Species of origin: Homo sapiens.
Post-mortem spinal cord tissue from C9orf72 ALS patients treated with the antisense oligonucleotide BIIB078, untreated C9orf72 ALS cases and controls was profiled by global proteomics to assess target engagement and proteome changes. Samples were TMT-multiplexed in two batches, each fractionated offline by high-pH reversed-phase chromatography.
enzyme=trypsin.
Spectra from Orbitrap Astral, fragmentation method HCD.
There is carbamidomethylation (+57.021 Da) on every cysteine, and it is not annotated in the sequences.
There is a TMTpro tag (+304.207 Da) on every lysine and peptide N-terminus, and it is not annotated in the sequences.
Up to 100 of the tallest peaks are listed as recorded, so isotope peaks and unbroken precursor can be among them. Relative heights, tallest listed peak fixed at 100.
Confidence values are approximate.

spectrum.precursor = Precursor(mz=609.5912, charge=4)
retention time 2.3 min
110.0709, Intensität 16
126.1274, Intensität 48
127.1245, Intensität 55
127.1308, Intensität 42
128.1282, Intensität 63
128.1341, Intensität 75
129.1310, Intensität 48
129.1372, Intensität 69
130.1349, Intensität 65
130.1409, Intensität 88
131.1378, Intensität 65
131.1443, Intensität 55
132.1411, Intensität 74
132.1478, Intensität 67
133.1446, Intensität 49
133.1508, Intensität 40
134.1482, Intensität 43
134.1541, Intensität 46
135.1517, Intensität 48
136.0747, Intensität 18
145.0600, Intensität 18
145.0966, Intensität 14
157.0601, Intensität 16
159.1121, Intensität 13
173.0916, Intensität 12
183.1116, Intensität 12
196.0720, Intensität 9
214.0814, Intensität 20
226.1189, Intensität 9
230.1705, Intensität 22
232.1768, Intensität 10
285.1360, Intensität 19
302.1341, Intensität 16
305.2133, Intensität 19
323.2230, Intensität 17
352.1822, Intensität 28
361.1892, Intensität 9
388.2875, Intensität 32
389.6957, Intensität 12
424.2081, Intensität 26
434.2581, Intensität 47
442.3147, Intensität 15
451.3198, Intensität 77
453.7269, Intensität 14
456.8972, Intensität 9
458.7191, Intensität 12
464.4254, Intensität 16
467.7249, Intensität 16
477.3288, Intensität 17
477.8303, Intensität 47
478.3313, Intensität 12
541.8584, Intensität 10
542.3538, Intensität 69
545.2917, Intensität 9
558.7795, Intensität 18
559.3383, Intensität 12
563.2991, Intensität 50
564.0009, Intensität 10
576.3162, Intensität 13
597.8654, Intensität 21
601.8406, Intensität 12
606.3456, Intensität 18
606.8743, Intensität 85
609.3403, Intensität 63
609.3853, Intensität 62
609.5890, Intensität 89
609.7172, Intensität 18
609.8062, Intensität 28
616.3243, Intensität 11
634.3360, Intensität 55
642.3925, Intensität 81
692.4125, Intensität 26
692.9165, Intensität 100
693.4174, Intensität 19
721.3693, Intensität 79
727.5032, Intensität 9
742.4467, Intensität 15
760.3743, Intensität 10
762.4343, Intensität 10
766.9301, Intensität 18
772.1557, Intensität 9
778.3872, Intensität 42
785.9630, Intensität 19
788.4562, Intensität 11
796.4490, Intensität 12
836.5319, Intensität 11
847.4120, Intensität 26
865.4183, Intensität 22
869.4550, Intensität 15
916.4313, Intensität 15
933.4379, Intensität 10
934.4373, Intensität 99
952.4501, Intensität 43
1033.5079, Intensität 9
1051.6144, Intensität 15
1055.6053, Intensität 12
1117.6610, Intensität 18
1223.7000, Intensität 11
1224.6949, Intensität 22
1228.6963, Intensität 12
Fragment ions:
m/z 451.3198: y(1) +K
m/z 442.3147: y(2)++ +K
m/z 477.8303: y(3)++ +A
m/z 542.3538: y(4)++ +E
m/z 606.8743: y(5)++ +E
m/z 642.3925: y(6)++ +A
m/z 692.9165: y(7)++ +T
m/z 742.4467: y(8)++ +V
m/z 785.9630: y(9)++ +S
m/z 434.2581: b(1) +E
m/z 563.2991: b(2) +E
m/z 634.3360: b(3) +A
m/z 721.3693: b(4) +S
m/z 778.3872: b(5) +G
m/z 865.4183: b(6) +S
m/z 952.4501: b(7) +S
m/z 597.8654: y(5)-H2O++
m/z 545.2917: b(2)-H2O
m/z 616.3243: b(3)-H2O
m/z 760.3743: b(5)-H2O
m/z 847.4120: b(6)-H2O
m/z 934.4373: b(7)-H2O
m/z 1033.5079: b(8)-H2O
m/z 606.3456: a(3)
m/z 609.5890: prec++++
m/z 145.0600: internal SG
m/z 145.0966: internal TA-CO
m/z 173.0916: internal TA
m/z 302.1341: internal TAE
m/z 762.4343: internal EEAK
m/z 305.2133: whole tag
m/z 126.1274: tag reporter
m/z 127.1245: tag reporter
m/z 127.1308: tag reporter
m/z 128.1282: tag reporter
m/z 128.1341: tag reporter
m/z 129.1310: tag reporter
m/z 129.1372: tag reporter
m/z 130.1349: tag reporter
m/z 130.1409: tag reporter
m/z 131.1378: tag reporter
m/z 131.1443: tag reporter
m/z 132.1411: tag reporter
m/z 132.1478: tag reporter
m/z 133.1446: tag reporter
m/z 133.1508: tag reporter
m/z 134.1482: tag reporter
m/z 134.1541: tag reporter
m/z 135.1517: tag reporter
m/z 478.3313: y(3)++ M+1
m/z 693.4174: y(7)++ M+1
Hits:
  EEASGSSVTAEEAKK, 99%
Modified residues: only the fixed ones; Chemical formula: C85[13C]21H178N20[15N]6O37; Calculated mass: 2434.3373 Da; Error: -0.7 ppm; Intensity explained: 73%; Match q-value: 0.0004; Source protein: X-ray repair cross-complementing protein 5 (XRCC5, P13010); Organism: Homo sapiens; Order not fixed by the main ion series: none